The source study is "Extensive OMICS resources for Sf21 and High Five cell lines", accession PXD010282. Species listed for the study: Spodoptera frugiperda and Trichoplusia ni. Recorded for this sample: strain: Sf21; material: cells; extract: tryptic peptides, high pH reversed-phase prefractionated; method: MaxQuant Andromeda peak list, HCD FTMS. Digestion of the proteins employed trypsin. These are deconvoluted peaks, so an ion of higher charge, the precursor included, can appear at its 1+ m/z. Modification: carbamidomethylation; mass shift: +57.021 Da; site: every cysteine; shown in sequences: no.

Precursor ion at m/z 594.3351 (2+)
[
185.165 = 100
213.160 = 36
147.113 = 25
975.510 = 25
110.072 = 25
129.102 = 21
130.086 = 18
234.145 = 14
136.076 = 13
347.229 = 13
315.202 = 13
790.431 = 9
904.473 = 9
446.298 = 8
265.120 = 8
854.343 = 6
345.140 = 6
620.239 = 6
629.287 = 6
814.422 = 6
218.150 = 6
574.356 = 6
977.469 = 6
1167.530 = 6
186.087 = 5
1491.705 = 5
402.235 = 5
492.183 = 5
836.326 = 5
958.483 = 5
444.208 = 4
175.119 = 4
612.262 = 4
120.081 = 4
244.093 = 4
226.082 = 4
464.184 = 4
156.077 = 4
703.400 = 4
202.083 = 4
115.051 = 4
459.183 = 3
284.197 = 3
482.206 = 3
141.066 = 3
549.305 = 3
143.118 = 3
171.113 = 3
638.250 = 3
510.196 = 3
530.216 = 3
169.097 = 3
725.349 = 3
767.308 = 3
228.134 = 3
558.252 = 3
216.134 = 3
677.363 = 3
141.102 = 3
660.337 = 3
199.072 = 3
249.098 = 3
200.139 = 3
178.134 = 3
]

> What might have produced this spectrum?
LVANSEQVLSK
Match probability: 0.99
Other contenders: none in contention

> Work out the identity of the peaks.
{"y1-H2O+": 129.10, "y1-NH3+": 130.09, "int(VA-CO)": 143.12, "y1+": 147.11, "int(VA)": 171.11, "a2+": 185.17, "int(AN)": 186.09, "int(QV-CO)": 200.14, "int(NS)": 202.08, "b2+": 213.16, "y2-H2O+": 216.13, "int(QV)": 228.13, "y2+": 234.15, "b3+": 284.20, "int(SEQ)": 345.14, "y3+": 347.23, "int(SEQV)": 444.21, "y4+": 446.30, "int(NSEQ)": 459.18, "y5+": 574.36, "y6+": 703.40, "b7-NH3+": 725.35, "y7+": 790.43, "y8+": 904.47, "y9-NH3+": 958.48, "y9+": 975.51}

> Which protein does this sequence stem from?
tRNA (guanine(10)-N(2))-methyltransferase TRMT11 (LOC118270009, A0A9R0D5Z8, Spodoptera frugiperda), residues 416 to 426; the same sequence is also encoded elsewhere (other genes: 3).